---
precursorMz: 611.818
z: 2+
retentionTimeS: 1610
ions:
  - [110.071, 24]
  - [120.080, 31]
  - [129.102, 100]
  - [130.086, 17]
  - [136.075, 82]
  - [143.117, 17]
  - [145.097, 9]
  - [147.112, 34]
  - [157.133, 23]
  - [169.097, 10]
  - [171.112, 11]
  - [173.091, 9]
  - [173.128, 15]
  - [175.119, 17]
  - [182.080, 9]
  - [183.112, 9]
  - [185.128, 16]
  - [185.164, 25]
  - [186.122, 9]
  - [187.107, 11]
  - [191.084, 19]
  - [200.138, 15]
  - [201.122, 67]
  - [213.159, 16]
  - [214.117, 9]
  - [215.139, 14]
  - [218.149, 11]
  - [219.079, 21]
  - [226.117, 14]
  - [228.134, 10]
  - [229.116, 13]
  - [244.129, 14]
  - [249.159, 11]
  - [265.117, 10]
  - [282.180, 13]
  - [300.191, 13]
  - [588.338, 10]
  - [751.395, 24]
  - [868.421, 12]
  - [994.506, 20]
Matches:
  DIDKYIEQAK: 99%
Elemental formula: C54H87N13O19; Calculated mass: 1221.6241 Da; Explained intensity: 48%; Bonds covered: 5 of 9
Ions assigned: 129.102 is y1-H2O; 130.086 is y1-NH3; 136.075 is immonium Y; 147.112 is y1; 200.138 is y2-H2O; 201.122 is a2; 218.149 is y2; 229.116 is b2; 588.338 is y5; 751.395 is y6; 994.506 is y8

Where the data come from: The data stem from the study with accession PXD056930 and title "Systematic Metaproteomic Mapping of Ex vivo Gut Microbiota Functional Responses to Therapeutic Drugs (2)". Sample conditions: organism: human gut metagenome; material: feces (ex vivo cultured gut microbiota). Proteins were proteolysed with trypsin. Instrument and fragmentation method: Orbitrap Exploris 480, HCD.